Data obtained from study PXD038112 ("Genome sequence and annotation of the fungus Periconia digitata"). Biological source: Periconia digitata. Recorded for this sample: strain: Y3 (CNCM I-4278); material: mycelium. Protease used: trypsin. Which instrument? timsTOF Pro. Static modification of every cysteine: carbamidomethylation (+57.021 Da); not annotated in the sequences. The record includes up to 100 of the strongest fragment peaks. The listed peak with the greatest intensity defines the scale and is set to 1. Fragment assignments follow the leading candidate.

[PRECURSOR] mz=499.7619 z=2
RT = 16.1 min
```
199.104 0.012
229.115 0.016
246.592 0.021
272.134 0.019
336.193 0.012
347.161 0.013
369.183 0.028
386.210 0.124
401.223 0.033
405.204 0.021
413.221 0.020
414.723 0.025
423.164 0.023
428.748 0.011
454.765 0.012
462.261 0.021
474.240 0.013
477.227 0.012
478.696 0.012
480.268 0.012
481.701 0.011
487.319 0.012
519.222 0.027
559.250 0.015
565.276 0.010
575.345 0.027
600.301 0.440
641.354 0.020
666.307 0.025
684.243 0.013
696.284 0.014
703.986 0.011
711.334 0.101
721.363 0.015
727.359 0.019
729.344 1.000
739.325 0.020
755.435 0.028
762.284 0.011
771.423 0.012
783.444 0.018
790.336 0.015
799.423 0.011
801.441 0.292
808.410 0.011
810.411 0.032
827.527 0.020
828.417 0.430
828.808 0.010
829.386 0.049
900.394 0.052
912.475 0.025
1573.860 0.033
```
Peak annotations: y3 386.210 | y5 600.301 | y6 729.344 | y7 828.417 | b7 727.359 | y3-NH3 369.183 | y6-H2O 711.334 | y7-H2O 810.411 | b5-H2O 480.268 | int. VE 229.115
ID: GLVEVDNPR
Chance of being right: 0.99
Close rivals: none in contention
Mods: none; Calculated mass: 997.5193 Da; Precursor mass error: -10.0 ppm; Explained intensity: 67%; Backbone bonds with an ion: 5 of 8; Protein match: Septin-type G domain-containing protein (PDIGIT_LOCUS3122, A0A9W4U9E9); Location: 244-252; Taxon: Periconia digitata; Measured neutral mass: 997.509 Da